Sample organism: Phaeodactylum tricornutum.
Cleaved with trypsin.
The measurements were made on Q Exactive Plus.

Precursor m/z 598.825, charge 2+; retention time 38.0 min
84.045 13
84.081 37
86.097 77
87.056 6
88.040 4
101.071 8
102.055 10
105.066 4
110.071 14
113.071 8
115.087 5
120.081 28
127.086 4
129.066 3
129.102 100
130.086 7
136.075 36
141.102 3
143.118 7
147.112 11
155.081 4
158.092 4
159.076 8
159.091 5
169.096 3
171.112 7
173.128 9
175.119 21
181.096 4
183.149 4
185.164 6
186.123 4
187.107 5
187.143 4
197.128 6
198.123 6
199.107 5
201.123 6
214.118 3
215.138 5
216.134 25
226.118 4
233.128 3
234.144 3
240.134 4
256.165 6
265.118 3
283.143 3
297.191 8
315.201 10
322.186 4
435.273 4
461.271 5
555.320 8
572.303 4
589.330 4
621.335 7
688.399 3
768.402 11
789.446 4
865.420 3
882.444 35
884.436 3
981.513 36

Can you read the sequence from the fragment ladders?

Converting the precursor at m/z 598.825 (2+) to neutral mass gives 1195.635 Da.

Reading from the C-terminal end, the y series starts at water plus a proton (19.018):
y1 175.119: +156.101 = R
y2 322.186: +147.067 = F
y3 435.273: +113.087 = L/I
y4 621.335: +186.062 = E(+57.02)
y5 768.402: +147.067 = F
y6 882.444: +114.042 = N
y7 981.513: +99.069 = V
Taking the last y ion from MH+ leaves 215.13 = a gap, perhaps K + S

b fragments, read from the N-terminus, starting with one proton (1.007):
b2 216.134: +215.127 = a gap, perhaps K + S
b3 315.201: +99.067 = V

From these steps alone: [215.127 Da]VNFE[Carbamidomethyl]LFR. L stands for leucine or isoleucine, which have the same mass.

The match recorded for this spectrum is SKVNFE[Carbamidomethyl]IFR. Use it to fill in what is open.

215.127 = SK (calculated 215.127)
Total: 1195.635 Da calculated, 1195.635 Da from the precursor.

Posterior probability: 90%
Fragment ions: [(84.081, "immonium K-17"), (86.097, "immonium L/I"), (87.056, "immonium N"), (120.081, "immonium F"), (158.092, "y1-17"), (175.119, "y1"), (186.123, "int VN-28"), (198.123, "b2-18"), (199.107, "b2-17"), (214.118, "int VN"), (216.134, "b2"), (297.191, "b3-18"), (315.201, "b3"), (322.186, "y2"), (435.273, "y3"), (621.335, "y4"), (768.402, "y5"), (865.420, "y6-17"), (882.444, "y6"), (981.513, "y7")]